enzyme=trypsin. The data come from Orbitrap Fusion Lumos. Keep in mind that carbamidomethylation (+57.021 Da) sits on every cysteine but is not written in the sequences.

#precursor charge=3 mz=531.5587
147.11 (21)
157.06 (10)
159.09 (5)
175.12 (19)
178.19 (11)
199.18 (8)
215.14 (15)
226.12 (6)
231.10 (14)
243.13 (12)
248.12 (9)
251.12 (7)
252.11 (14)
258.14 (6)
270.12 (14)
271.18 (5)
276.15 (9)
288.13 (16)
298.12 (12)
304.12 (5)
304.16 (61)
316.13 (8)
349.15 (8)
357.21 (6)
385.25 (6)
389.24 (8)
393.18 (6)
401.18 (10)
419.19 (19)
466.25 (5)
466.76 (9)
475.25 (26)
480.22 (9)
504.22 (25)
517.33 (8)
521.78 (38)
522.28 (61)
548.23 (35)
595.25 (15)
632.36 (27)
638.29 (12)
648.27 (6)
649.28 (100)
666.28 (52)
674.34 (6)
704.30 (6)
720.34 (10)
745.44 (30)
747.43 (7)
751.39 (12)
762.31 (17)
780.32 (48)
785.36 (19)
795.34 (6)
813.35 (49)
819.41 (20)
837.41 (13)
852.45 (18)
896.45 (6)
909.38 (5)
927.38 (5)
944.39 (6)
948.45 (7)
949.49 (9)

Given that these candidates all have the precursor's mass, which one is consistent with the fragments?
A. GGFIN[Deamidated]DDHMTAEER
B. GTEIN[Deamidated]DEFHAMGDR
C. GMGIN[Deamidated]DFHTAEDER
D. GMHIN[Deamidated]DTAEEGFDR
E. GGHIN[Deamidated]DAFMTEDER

E, i.e. GGHIN[Deamidated]DAFMTEDER. Matched b and y fragment ions: 3 for A, 1 for B, 4 for C, 1 for D and 13 for E.

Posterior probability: 0.95
Assigned peaks:
175.12: y1+
231.10: internal-TE
252.11: b3+
304.16: y2+
401.18: y3-H2O+
419.19: y3+
480.22: b5+
548.23: y4+
595.25: b6+
638.29: a7+
648.27: b7-H2O+
649.28: y5+
666.28: b7+
762.31: y6-H2O+
780.32: y6+
785.36: a8+
795.34: b8-H2O+
813.35: b8+
909.38: y7-H2O+
927.38: y7+
944.39: b9+